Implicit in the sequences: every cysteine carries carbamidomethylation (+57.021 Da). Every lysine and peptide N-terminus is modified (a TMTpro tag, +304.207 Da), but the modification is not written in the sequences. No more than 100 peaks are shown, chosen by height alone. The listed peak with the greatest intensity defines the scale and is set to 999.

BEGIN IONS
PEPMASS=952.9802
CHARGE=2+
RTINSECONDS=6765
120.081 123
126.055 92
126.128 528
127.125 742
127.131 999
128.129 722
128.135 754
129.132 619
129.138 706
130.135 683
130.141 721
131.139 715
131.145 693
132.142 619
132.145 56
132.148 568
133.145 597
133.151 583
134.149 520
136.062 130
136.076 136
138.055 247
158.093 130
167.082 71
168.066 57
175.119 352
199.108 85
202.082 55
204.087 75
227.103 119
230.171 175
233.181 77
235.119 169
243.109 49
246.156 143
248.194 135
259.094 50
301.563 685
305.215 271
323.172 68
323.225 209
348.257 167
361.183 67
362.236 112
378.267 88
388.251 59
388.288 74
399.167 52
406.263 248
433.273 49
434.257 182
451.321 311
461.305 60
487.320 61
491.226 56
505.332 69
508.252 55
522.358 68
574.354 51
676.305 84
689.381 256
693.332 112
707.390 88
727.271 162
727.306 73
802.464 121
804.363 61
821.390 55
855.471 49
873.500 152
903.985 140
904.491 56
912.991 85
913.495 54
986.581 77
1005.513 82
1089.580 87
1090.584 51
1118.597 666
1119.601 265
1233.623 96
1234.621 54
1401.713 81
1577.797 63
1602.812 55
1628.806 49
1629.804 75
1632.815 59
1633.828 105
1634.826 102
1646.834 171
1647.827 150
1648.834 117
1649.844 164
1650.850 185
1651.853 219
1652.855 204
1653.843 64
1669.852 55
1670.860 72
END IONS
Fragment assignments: 175.12 is y1+ +R; 361.18 is y3+ +GE; 508.25 is y4+ +F; 693.33 is y6+ +NA; 821.39 is y7+ +Q; 1005.51 is y9+ +AL; 1118.60 is y10+ +L; 1233.62 is y11+ +D; 406.26 is b1+ +T; 505.33 is b2+ +V; 158.09 is y1-NH3+; 491.23 is y4-NH3+; 676.31 is y6-NH3+; 804.36 is y7-NH3+; 1401.71 is y13-H3PO4+; 487.32 is b2-H2O+; 574.35 is b3-H3PO4+; 689.38 is b4-H3PO4+; 802.46 is b5-H3PO4+; 873.50 is b6-H3PO4+; 986.58 is b7-H3PO4+; 378.27 is a1+; 903.99 is precursor-H3PO4++; 120.08 is immonium F; 305.22 is whole tag; 126.13 is reporter ion; 127.13 is reporter ion; 127.13 is reporter ion; 128.13 is reporter ion; 128.14 is reporter ion; 129.13 is reporter ion; 129.14 is reporter ion; 130.14 is reporter ion; 130.14 is reporter ion; 131.14 is reporter ion; 131.15 is reporter ion; 132.14 is reporter ion; 132.15 is reporter ion; 132.15 is reporter ion; 133.15 is reporter ion; 133.15 is reporter ion; 134.15 is reporter ion; 904.49 is precursor-H3PO4++ iso1; 1119.60 is y10+ iso1; 1234.62 is y11+ iso1
Assignment: TVS(ph)DLALQNAFGER
Chance of being right: 0.99
Close rivals: none found
Intensity explained: 69%; Bond coverage: 10 of 13; From protein: Prickle-like protein 2 (Prickle2, Q80Y24); Position in protein: 752-765; Observed mass: 1903.946 Da; Stretches of unproven order: A6-L7, N9-A10, G12-E13

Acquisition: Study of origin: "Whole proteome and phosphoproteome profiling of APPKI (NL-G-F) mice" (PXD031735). Sample organism: Mus musculus. Experimental condition: material: brain. Proteins were cut into peptides with trypsin. The instrument in this experiment was Q Exactive HF; ions were fragmented by HCD.